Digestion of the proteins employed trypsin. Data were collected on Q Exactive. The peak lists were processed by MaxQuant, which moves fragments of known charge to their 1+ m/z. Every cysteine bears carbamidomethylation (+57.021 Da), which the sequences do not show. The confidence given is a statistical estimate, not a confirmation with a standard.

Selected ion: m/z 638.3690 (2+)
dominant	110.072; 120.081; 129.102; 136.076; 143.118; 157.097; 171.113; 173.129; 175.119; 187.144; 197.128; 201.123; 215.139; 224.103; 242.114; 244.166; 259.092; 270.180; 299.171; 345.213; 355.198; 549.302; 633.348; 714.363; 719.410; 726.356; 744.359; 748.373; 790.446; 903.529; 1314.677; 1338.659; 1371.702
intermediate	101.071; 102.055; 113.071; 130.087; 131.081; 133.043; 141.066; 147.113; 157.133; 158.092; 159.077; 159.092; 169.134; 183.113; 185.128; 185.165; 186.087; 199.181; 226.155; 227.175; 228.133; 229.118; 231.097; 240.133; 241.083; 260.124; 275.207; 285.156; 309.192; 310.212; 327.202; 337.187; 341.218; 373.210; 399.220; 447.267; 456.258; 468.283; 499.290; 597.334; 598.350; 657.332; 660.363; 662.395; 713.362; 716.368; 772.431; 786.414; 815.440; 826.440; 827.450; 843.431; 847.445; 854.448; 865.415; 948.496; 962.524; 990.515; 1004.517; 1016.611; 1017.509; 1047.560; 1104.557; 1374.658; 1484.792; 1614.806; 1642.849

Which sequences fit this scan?
#1 ASTILAGLGFTPK 99%

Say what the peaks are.
- immonium F, 120.081
- y1-H2O, 129.102
- y1-NH3, 130.087
- a2, 131.081
- b2-H2O, 141.066
- y1, 147.113
- b2, 159.077
- y2-H2O, 226.155
- internal-GLG, 228.133
- b3-H2O, 242.114
- y2, 244.166
- b3, 260.124
- internal-AGLG, 299.171
- y3-H2O, 327.202
- y3, 345.213
- b4-H2O, 355.198
- b4, 373.210
- b5-H2O, 468.283
- y5, 549.302
- y7, 719.410
- y8-H2O, 772.431
- y8, 790.446
- y9, 903.529
- y10, 1016.611

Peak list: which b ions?
b2, b3 and b4.

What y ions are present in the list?
y1, y2, y3, y5, y7, y8, y9 and y10.